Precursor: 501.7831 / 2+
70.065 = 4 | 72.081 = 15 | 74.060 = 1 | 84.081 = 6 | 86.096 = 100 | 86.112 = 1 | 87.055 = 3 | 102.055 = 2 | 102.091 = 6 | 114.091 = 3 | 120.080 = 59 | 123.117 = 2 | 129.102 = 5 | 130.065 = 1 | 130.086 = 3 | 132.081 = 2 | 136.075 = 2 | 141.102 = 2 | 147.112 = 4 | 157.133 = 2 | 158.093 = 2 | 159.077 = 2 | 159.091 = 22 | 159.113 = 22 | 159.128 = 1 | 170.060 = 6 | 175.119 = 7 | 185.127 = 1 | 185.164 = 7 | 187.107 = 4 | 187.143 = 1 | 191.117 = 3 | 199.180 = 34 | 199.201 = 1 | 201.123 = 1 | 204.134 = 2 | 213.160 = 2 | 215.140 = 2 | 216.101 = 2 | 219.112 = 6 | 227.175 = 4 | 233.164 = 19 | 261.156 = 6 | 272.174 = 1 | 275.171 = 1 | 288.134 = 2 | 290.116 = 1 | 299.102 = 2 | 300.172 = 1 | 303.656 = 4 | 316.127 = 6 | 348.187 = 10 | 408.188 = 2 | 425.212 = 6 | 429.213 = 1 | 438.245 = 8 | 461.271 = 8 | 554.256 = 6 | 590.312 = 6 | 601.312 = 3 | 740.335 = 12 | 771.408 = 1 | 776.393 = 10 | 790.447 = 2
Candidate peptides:
  LIWEISGGK (0.99)
Elemental formula: C47H75N11O13 | Error: -2.9 ppm | Intensity explained: 50% | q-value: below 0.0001 | Protein match: Zinc finger CCCH domain-containing protein 11A (ZC3H11A, O75152) | Residues: 776-784 | Species: Homo sapiens
Peak annotations:
ion	m/z
Imm-L/I	86.10
a2	199.18
Imm-W	159.09
y7	776.39
y4	348.19
y5	461.27
y3	261.16
Imm-K-NH3	84.08
y6	590.31
int(WE)	316.13
y1-H2O	129.10
y2-NH3	187.11
b2	227.18
y1	147.11
y1-NH3	130.09
y2	204.13
int(WE-CO)	288.13
Imm-E	102.06
int(IS)	201.12
int(IW-CO)	272.17
int(IW)	300.17
int(IWE)	429.21

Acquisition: The study covers Caenorhabditis elegans and Homo sapiens. Digestion enzyme: trypsin. Run on Q Exactive HF, fragmented with HCD.